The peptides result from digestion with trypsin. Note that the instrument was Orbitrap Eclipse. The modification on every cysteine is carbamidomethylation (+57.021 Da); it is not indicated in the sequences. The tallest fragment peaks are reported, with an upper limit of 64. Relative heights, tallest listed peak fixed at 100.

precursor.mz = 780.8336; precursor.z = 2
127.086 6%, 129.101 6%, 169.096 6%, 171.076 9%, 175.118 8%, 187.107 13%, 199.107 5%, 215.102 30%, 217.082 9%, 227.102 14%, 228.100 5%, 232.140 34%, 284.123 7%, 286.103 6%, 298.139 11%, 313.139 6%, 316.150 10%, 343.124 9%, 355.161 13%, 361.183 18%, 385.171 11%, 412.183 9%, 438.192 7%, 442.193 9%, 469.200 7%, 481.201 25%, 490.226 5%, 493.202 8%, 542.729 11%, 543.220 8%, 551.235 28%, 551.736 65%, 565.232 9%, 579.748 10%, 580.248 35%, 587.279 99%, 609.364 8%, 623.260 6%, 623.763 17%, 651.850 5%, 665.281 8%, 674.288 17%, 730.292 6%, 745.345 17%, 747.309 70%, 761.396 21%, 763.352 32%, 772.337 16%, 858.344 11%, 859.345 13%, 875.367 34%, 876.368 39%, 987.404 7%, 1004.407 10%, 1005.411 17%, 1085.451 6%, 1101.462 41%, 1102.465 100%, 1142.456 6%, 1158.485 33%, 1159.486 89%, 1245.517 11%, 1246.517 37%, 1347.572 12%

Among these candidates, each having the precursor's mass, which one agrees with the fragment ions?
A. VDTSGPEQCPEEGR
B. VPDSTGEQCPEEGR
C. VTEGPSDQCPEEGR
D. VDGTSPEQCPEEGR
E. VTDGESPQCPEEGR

A; VDTSGPEQCPEEGR. Matched b and y ions per candidate: 17 for A, 9 for B, 8 for C, 12 for D and 11 for E.

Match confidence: 0.99
Annotation:
y1: 175.118
y2: 232.140
y3: 361.183
y4: 490.226
y5: 587.279
y6: 747.309
y7: 875.367
y7²⁺: 438.192
y8: 1004.407
y9: 1101.462
y9²⁺: 551.235
y10: 1158.485
y10²⁺: 579.748
y11: 1245.517
y11²⁺: 623.260
b2: 215.102
b3: 316.150
y7-NH3: 858.344
b3-H2O: 298.139
b4-H2O: 385.171
b5-H2O: 442.193
a2: 187.107
internal PE-CO: 199.107
internal DT: 217.082
internal PE: 227.102
internal GPE: 284.123
internal PEQ: 355.161
internal GPEQ: 412.183